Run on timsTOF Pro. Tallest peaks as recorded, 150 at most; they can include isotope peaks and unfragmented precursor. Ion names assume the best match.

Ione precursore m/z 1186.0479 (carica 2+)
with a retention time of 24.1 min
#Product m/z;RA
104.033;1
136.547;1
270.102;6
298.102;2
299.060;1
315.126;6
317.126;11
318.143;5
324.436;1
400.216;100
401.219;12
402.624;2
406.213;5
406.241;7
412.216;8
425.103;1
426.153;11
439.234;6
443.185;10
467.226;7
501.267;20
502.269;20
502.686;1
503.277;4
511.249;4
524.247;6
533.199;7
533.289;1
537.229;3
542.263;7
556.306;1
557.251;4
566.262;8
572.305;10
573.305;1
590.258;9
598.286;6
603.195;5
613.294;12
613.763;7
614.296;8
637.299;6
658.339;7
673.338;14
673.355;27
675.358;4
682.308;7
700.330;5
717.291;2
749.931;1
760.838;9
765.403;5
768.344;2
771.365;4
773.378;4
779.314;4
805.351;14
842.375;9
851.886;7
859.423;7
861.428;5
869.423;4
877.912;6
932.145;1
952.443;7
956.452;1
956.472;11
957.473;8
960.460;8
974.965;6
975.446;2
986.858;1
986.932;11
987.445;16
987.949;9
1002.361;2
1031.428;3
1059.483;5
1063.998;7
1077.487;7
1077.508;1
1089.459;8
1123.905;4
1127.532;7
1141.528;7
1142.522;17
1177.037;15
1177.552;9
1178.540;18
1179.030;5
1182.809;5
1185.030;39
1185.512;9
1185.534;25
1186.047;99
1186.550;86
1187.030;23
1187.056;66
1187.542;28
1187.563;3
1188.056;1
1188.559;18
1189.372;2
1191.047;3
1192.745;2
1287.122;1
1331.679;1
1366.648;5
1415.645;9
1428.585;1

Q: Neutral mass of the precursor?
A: Neutral mass = 2 × (m/z − 1.00728) = 2370.081 Da.

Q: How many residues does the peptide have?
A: 25 amino acid residues.

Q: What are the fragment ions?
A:
400.216	y5
501.267	y6
572.305	y7
673.355	y8
859.423	y10
956.472	y11
315.126	b3
443.185	b5
542.263	b6
613.294	b7
700.330	b8
771.365	b9
1031.428	b11
1415.645	b14
1141.528	b24(2+)
956.452	y20-NH3(2+)
298.102	b3-NH3
524.247	b6-H2O
682.308	b8-H2O
805.351	b16-H2O(2+)
1177.037	p-H2O(2+)
1186.047	p(2+)
401.219	y5+i
573.305	y7+i
614.296	b7+i
957.473	y11+i
1186.550	p(2+)+i
1187.056	p(2+)+2i
1187.563	p(2+)+3i

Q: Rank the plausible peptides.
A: QDAAGVASAEMRNNPDATATPGGVA
How sure: 0.95